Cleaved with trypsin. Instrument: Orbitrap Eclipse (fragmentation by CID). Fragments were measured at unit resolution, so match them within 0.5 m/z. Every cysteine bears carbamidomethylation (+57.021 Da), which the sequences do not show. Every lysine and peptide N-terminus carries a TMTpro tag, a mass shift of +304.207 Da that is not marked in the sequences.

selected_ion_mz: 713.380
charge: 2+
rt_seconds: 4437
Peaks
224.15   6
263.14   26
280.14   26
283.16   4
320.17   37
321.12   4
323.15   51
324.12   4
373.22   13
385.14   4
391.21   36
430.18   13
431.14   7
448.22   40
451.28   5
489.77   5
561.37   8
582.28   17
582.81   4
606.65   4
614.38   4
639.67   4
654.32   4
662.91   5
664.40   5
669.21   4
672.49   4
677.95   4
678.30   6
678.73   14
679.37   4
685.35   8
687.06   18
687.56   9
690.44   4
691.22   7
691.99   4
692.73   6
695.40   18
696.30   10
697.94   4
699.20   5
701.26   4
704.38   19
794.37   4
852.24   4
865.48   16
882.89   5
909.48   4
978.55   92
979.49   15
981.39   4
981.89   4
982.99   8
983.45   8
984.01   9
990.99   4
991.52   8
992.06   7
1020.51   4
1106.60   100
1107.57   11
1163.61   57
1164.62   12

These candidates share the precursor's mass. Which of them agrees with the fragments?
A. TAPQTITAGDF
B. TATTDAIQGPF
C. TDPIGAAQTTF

Candidate B. Compare the matched b and y ions: 2 for A, 11 for B and 2 for C.

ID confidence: confident, 99%
Annotation:
1106.60	b8
978.55	b7
1163.61	b9
448.22	y4
320.17	y3
263.14	y2
704.38	p-H2O 2+
865.48	b6
979.49	b7 isotope
430.18	y4-H2O
1164.62	b9 isotope
1107.57	b8 isotope
1020.51	y10
794.37	b5
679.37	b4